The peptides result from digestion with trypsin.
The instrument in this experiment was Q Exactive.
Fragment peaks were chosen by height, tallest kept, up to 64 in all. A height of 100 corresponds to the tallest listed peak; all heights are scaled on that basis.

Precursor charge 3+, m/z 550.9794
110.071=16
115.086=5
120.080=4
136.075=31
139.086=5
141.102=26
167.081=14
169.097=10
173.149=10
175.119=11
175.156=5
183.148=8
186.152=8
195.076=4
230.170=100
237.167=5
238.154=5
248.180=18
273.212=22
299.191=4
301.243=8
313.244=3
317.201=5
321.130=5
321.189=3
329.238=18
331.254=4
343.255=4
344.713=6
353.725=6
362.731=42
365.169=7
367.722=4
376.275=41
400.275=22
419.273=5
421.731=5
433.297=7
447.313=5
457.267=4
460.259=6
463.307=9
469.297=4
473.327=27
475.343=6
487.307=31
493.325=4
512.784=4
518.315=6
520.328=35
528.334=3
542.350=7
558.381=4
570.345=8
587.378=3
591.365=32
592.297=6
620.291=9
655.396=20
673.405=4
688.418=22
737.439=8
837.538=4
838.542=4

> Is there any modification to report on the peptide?
Yes, it has a TMT 6/10/11-plex tag on the N-terminus, phosphorylation on S5 and a TMT 6/10/11-plex tag on K12.

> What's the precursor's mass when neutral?
It comes to 1649.916 Da, via (m/z − 1.00728) × 3.

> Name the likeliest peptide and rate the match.
  [TMT6plex]-VASVS[Phospho]PIPAGSK[TMT6plex] (prob. 0.99)

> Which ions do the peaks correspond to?
376.275 y1 | 463.307 y2 | 520.328 y3 | 591.365 y4 | 688.418 y5 | 344.713 y5^2+ | 329.238 b1 | 400.275 b2 | 487.307 b3 | 469.297 b3-H2O | 655.396 b5-H3PO4 | 301.243 a1 | 518.315 p-H3PO4^3+ | 230.170 intact tag

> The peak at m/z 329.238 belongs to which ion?
The annotation at m/z 329.238 is b1, which stands for the first residue (V), charge 1+.